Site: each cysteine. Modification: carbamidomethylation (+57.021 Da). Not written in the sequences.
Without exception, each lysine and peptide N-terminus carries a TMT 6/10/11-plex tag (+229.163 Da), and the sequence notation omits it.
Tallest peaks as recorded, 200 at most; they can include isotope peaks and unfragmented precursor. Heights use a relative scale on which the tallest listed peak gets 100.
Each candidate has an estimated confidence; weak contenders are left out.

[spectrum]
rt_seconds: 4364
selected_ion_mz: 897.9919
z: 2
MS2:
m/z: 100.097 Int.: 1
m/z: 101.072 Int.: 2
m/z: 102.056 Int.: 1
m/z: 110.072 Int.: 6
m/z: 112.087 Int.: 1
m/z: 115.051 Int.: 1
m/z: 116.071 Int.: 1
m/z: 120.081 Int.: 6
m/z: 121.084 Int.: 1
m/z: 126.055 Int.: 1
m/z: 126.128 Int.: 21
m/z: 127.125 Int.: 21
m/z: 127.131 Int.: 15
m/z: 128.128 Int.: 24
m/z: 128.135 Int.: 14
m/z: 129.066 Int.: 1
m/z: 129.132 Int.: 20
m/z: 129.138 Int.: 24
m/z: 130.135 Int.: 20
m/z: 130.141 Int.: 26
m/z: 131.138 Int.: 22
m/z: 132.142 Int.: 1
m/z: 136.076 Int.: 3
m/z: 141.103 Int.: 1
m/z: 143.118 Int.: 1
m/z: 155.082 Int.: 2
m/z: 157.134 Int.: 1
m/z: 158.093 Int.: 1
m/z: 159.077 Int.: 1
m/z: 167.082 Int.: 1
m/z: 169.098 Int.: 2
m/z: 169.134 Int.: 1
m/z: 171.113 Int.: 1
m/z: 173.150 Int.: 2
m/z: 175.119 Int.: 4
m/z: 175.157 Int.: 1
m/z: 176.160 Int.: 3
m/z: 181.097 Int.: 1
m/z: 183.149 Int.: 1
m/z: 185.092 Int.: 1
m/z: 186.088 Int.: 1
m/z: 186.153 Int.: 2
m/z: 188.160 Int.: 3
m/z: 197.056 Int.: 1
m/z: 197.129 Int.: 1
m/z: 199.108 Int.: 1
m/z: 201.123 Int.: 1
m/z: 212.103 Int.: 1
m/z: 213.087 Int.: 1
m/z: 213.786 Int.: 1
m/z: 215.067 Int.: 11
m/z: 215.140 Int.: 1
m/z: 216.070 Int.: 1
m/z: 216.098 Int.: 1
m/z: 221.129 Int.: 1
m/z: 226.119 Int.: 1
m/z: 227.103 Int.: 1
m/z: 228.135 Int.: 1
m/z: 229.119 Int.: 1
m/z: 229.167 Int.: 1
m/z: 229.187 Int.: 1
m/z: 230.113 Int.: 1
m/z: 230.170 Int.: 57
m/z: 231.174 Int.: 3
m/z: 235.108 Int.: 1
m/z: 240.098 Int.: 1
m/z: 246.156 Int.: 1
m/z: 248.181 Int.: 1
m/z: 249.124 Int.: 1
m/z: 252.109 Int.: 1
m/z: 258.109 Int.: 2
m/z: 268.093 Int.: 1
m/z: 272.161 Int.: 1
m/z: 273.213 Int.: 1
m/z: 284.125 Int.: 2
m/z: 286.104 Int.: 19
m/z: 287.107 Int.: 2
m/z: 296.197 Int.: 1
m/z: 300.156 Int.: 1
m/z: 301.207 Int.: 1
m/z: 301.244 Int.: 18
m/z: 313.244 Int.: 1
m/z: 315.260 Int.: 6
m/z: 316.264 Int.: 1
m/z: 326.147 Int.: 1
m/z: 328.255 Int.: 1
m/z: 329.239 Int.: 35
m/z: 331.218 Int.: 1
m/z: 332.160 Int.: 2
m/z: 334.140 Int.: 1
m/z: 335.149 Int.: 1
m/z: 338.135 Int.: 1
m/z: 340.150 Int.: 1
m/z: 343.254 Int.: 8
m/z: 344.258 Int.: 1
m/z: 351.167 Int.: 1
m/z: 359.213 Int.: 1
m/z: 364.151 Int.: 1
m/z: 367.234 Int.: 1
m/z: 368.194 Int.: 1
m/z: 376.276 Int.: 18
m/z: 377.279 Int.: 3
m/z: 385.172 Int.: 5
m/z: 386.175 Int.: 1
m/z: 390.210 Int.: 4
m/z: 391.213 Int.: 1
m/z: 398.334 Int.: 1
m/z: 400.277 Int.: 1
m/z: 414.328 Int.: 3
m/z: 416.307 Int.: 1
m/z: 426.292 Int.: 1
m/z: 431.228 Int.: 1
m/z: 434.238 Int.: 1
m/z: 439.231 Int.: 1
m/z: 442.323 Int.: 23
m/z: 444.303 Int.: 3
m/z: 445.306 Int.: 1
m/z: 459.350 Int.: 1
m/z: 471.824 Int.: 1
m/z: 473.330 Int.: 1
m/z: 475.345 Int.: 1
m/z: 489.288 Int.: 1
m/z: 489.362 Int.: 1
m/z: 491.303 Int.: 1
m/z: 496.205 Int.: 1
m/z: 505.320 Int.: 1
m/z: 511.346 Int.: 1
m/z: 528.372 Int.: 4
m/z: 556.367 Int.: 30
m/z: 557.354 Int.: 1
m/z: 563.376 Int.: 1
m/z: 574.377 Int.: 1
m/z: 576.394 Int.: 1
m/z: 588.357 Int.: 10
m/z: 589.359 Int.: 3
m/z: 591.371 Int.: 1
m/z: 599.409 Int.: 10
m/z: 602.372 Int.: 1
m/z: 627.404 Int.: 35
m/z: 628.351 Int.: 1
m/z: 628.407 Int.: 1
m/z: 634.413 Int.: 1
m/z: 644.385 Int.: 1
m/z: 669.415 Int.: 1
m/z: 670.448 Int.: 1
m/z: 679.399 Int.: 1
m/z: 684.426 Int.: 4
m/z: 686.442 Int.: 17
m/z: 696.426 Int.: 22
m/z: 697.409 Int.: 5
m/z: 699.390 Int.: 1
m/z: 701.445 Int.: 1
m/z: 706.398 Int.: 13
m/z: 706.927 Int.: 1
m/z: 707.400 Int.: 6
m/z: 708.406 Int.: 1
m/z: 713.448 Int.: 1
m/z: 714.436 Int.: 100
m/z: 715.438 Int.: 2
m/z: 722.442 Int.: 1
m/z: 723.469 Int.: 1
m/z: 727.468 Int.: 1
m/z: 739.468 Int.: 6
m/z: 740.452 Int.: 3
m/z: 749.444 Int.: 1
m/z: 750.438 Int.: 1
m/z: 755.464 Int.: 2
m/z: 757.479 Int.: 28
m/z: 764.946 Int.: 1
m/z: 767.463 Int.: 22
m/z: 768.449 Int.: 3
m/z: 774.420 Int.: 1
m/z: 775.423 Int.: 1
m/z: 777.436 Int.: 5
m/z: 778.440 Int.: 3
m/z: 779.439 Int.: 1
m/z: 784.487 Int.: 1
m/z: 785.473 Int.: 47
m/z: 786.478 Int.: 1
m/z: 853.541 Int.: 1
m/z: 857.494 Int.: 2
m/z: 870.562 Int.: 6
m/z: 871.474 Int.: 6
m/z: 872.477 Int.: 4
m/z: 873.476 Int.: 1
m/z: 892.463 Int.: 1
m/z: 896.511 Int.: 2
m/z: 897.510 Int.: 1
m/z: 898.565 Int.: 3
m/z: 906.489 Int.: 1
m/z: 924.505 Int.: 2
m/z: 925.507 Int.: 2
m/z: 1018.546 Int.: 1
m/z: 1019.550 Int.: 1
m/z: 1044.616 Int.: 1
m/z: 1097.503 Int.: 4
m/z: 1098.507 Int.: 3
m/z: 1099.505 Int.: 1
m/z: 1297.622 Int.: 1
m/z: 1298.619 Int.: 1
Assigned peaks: tag ion 230.170, tag reporter 130.141, tag reporter 129.138, tag reporter 128.128, tag reporter 131.138, tag reporter 126.128, tag reporter 127.125, tag reporter 129.132, tag reporter 130.135, y_1 376.276, tag reporter 127.131, tag reporter 128.135, b_4 706.398, y_3 588.357, b_1 343.254, b_4 M+1 707.400, a_1 315.260, imm(F) 120.081, y_6 871.474, b_5 777.436, y_6 M+1 872.477, b_2 444.303, y_3 M+1 589.359, tag ion M+1 231.174, b_5 M+1 778.440, y_1 M+1 377.279, b_6 924.505, a_6 896.511, b_6 M+1 925.507, a_6 M+1 897.510, b_3 591.371, a_5 749.444, y_5 774.420, y_2 491.303, b_4 M+2 708.406, y_6 M+2 873.476, b_1 M+1 344.258, tag reporter M+1 132.142, b_2 M+1 445.306, imm(E) 102.056, b_6-18 906.489, a_1 M+1 316.264, a_3 563.376, y_7 M+1 1019.550, y_7 1018.546, imm(F) M+1 121.084, b_5 M+2 779.439, b_2-18 426.292, y_4-18 699.390, y_5 M+1 775.423, a_2 416.307
Putative IDs: {"ITFDAFPGEPDK": "probable, 90%"}
Modified residues: only the fixed ones | Calculated mass: 1793.9605 Da | Precursor error: +4.8 ppm | Explained intensity: 40% | Cleavages seen: 10 of 11 | Source protein: Aminoacyl tRNA synthase complex-interacting multifunctional protein 1 (Aimp1, P31230) | Observed mass: 1793.969 Da | Residues the ladder does not order: G8-E9

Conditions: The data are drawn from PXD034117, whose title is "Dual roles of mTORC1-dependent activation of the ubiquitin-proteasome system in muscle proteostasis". Source species: Mus musculus. The sample: material: skeletal muscle. The protease here was trypsin. The peptides were measured on Q Exactive HF.